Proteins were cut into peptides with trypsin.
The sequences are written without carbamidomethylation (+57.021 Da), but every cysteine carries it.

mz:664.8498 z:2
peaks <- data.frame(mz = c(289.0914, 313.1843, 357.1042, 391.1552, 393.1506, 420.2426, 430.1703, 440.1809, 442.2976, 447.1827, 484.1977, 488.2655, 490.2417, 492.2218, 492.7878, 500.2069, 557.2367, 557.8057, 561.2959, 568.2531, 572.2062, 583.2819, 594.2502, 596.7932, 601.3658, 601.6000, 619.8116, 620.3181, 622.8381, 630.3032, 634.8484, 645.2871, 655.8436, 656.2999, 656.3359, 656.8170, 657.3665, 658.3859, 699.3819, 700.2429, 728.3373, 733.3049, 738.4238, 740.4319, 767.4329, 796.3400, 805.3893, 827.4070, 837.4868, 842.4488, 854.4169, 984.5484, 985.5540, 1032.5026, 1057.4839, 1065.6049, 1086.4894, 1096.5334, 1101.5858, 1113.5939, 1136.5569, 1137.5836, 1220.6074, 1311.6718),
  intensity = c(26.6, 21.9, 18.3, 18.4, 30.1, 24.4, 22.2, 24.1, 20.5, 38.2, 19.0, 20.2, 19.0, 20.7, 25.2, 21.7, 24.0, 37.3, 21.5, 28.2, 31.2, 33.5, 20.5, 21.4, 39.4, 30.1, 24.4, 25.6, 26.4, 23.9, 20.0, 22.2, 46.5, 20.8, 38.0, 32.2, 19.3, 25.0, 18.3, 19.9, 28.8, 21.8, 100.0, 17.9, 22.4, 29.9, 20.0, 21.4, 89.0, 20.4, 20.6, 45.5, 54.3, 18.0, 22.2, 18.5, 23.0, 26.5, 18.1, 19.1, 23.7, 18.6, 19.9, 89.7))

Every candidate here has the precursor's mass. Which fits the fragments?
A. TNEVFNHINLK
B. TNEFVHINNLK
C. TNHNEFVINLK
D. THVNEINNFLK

B = TNEFVHINNLK. The b and y ions that match come to 4 for A, 7 for B, 1 for C and 0 for D.

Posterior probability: 99%
Identified fragments: y5 601.37 | y6 +H 738.42 | y7 +V 837.49 | y8 +F 984.55 | y8 2+ 492.79 | y9 +E 1113.59 | b6 728.34 | b10-NH3 2+ 583.28 | precursor-H2O 2+ 655.84 | precursor-NH3 2+ 656.34 | y8 13C 985.55